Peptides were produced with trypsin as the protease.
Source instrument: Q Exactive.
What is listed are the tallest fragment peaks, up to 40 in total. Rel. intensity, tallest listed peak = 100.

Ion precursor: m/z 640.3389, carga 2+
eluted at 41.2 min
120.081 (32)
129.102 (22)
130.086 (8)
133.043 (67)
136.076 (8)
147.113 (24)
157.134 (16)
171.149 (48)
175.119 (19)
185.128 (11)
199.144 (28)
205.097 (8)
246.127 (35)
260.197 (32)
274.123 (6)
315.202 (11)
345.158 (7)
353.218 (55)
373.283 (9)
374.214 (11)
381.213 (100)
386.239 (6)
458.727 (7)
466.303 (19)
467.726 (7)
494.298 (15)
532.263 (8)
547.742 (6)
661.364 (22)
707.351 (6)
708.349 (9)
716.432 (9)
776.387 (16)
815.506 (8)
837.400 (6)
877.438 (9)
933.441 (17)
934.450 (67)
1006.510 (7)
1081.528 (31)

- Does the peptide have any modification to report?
  Negative.

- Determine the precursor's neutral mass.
  1278.663 Da, i.e. (m/z − 1.00728) × 2.

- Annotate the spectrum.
  a2 (171.15); imm(F) (120.08); y11 (1081.53); b2 (199.14); y7 (661.36); y1 (175.12); y8 (776.39); y9 (877.44); y11-H2O++ (532.26); y10-H2O++ (458.73)

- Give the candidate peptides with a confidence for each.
  VVFGTDGSASAIR, 99%

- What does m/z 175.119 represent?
  m/z 175.119 = y1; the last residue (R), charge 1+.

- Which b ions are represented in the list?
  b2.